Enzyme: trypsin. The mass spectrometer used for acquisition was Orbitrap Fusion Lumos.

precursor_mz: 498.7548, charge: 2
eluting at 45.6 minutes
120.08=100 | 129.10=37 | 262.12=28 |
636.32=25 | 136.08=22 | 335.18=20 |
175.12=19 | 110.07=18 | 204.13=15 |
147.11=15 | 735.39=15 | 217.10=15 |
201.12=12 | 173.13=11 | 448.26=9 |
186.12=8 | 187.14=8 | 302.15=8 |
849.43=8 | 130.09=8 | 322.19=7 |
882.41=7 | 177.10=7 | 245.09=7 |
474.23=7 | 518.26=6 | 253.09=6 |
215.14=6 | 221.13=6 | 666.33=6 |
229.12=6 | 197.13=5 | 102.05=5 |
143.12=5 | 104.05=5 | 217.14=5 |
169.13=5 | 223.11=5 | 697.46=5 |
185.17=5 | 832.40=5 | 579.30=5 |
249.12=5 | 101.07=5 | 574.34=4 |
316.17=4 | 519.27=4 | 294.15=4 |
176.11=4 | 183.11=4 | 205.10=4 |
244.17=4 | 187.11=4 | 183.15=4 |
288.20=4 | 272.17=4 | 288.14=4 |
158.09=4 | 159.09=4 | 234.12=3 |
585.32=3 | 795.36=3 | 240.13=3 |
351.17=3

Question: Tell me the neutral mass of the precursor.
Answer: The expression (m/z − 1.00728) × 2 evaluates to 995.495 Da.

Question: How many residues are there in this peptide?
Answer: Residues: 9.

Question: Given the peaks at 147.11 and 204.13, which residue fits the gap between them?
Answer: The two peaks differ by 57.02; this matches glycine (G), residue mass 57.02.

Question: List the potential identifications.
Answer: FNVGMIMGK
Match probability: 0.99

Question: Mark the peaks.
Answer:
imm(M) 104.05
imm(F) 120.08
y(1)-18 129.10
y(1)-17 130.09
y(1) 147.11
y(2)-18 186.12
y(2)-17 187.11
y(2) 204.13
a(2) 234.12
b(2)-17 245.09
b(2) 262.12
int. VGM 288.14
int. GMI 302.15
y(3) 335.18
y(4) 448.26
y(5) 579.30
y(6) 636.32
y(7) 735.39
y(8)-17 832.40
y(8) 849.43